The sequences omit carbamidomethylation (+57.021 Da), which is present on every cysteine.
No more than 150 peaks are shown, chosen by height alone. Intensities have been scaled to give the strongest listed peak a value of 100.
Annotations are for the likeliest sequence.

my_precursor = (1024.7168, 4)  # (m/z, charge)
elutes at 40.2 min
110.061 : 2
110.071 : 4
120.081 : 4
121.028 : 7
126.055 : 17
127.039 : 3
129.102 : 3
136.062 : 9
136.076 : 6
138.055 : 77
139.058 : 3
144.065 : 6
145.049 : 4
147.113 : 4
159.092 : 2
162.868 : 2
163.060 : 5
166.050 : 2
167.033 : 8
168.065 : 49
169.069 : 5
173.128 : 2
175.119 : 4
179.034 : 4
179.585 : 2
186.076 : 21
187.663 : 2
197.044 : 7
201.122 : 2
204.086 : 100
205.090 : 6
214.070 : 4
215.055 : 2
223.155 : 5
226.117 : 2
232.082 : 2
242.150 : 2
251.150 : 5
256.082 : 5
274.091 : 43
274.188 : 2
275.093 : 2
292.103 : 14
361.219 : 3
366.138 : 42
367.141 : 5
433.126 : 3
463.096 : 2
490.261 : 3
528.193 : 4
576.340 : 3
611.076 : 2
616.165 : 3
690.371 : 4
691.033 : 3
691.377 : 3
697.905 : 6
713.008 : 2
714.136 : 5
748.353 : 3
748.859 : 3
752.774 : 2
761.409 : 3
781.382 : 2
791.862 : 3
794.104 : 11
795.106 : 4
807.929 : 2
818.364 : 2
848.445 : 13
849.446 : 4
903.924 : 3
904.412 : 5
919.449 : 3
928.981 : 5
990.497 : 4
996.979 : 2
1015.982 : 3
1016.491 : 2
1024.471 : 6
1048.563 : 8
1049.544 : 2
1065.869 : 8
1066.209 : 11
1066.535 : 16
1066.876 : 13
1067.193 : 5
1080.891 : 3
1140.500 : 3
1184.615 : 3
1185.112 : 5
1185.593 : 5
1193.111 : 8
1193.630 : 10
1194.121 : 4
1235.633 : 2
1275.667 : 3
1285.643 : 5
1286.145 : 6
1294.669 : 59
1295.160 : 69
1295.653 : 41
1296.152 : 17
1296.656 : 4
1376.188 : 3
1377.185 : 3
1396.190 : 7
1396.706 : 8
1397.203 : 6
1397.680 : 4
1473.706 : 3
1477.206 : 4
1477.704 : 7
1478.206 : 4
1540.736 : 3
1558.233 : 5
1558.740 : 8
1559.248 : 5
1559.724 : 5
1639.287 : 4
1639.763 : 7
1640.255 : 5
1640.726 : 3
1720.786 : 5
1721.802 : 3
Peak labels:
* 175.119 = y1 +R
* 274.188 = y2 +V
* 361.219 = y3 +S
* 490.261 = y4 +E
* 690.371 = y6 +SL
* 761.409 = y7 +A
* 848.445 = y8 +S
* 1048.563 = y10 +TV
* 138.055 = ox HexNAc fragment
* 144.065 = ox HexNAc fragment
* 168.065 = ox HexNAc-2H2O
* 186.076 = ox HexNAc-H2O
* 204.086 = ox HexNAc
* 274.091 = ox NeuAc-H2O
* 292.103 = ox NeuAc
* 366.138 = ox HexHexNAc
* 528.193 = ox Hex2HexNAc
* 1193.111 = Y0 2+
* 1294.669 = Y1 2+
* 1396.190 = Y2 2+
* 1558.233 = Y4 2+
* 1639.287 = Y5 2+
* 173.128 = LS-CO internal
* 201.122 = LS internal
* 223.155 = HL-CO internal
* 251.150 = HL internal
* 110.071 = imm. H
* 139.058 = ox HexNAc fragment 13C
* 169.069 = ox HexNAc-2H2O 13C
* 205.090 = ox HexNAc 13C
* 275.093 = ox NeuAc-H2O 13C
* 367.141 = ox HexHexNAc 13C
* 691.377 = y6 13C
* 849.446 = y8 13C
* 1295.160 = Y1 2+ 13C
* 1295.653 = Y1 2+ 13C2
* 1296.152 = Y1 2+ 13C3
* 1558.740 = Y4 2+ 13C
* 1559.248 = Y4 2+ 13C2
Peptide: GCLLLSHLN[Glycan:HexNAc3Hex5NeuAc1]ETVTVSASLESVR
Confidence: 0.90
Mods: an N-glycan of composition HexNAc3Hex5NeuAc1 on N9
Molecular formula: C166H279N33O83S
Error: +0.8 ppm
Explained intensity: 63%
Cleavages seen: 8 of 21
Precursor neutral mass: 4094.838 Da

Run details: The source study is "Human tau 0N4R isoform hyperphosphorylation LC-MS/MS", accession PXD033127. The material is from Homo sapiens. Sample details: material: recombinant tau 0N4R protein; genotype: wild type tau; treatment: PKA then GSK-3beta phosphorylation. The protease used was trypsin. Mass spectrometer: Q Exactive.